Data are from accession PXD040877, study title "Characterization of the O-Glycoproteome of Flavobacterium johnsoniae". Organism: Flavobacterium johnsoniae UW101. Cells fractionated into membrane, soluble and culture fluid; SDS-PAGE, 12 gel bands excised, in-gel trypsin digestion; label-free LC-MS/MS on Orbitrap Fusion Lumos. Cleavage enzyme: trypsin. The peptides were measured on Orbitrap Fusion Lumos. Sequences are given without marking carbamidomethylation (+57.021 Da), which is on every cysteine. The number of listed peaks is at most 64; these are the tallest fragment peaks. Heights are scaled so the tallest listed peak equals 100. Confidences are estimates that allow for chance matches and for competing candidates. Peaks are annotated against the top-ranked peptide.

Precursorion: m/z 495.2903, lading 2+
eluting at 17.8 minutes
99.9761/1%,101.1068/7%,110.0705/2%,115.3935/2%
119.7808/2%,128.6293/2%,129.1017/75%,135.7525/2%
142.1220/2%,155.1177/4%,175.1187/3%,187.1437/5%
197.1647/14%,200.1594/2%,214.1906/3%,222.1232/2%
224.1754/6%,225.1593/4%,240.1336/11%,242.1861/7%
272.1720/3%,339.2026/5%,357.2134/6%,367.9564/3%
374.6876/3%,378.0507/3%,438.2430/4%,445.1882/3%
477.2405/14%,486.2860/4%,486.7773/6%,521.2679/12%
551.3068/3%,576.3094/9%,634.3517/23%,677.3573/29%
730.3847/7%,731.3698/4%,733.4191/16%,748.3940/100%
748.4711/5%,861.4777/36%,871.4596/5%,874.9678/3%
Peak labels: a1 101.11, y1 175.12, a2 214.19, b2-H2O 224.18, b2-NH3 225.16, b2 242.19, y4 477.24, precursor-H2O++ 486.29, precursor-NH3++ 486.78, y5 576.31, y6 677.36, y7-H2O 730.38, y7-NH3 731.37, y7 748.39, y8 861.48
Sequences that fit: {"KIATVSTNR": 0.99}
Chemical formula: C41H76N14O14; Bonds covered: 6 of 8; Organism: Flavobacterium johnsoniae; Precursor neutral mass: 988.566 Da; Specificity: one end was not made by the enzyme; Order not fixed by the main ion series: S6-N8